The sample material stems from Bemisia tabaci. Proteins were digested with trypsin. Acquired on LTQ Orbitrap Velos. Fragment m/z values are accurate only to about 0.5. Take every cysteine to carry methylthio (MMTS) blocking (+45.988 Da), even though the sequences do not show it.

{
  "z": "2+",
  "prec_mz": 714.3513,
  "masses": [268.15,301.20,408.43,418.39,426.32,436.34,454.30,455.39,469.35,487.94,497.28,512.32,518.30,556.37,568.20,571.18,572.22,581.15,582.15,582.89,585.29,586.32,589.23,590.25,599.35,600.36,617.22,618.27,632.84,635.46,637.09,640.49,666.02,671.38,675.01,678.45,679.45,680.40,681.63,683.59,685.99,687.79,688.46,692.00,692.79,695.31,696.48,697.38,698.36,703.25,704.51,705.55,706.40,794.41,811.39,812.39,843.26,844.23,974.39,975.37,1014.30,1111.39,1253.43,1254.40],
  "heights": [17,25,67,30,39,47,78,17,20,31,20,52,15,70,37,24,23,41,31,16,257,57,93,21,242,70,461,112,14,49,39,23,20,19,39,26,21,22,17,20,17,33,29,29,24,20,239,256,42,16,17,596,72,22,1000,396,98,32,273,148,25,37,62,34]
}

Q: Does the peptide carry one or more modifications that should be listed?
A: No, there is none to report.

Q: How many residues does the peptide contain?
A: 13 residues in total.

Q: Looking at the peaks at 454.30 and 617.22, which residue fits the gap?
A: The gap amounts to 162.92; the matching residue is tyrosine (Y) at residue mass 163.06.

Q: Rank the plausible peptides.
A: {"GTASHYPEPANKR": "confident"}

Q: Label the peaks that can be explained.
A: 811.39 (y7); 705.55 (prec-H2O++); 617.22 (b6); 812.39 (y7 M+1); 974.39 (y8); 585.29 (y5); 697.38 (y6-NH3); 599.35 (b6-H2O); 696.48 (y6-H2O or b7-H2O); 975.37 (y8 M+1); 618.27 (b6 M+1); 843.26 (b8); 589.23 (a6); 454.30 (b5); 556.37 (y9++); 600.36 (b6-H2O M+1); 1253.43 (b12); 586.32 (y5 M+1); 635.46 (y11++); 436.34 (b5-H2O); 698.36 (y6-NH3 M+1); 568.20 (y5-NH3); 1111.39 (y9); 1254.40 (b12 M+1); 844.23 (b8 M+1); 794.41 (y7-NH3); 455.39 (b5 M+1)

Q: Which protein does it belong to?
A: Malic enzyme (BEMITA_LOCUS8305, A0A9P0C904), residues 572 to 584.

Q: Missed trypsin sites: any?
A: Missed cleavages: 1; C-terminal to K12.

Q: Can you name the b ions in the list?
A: b5, b6, b8 and b12.

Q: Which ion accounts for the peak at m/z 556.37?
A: m/z 556.37, ion y9++, the last 9 residues (HYPEPANKR), charge 2+.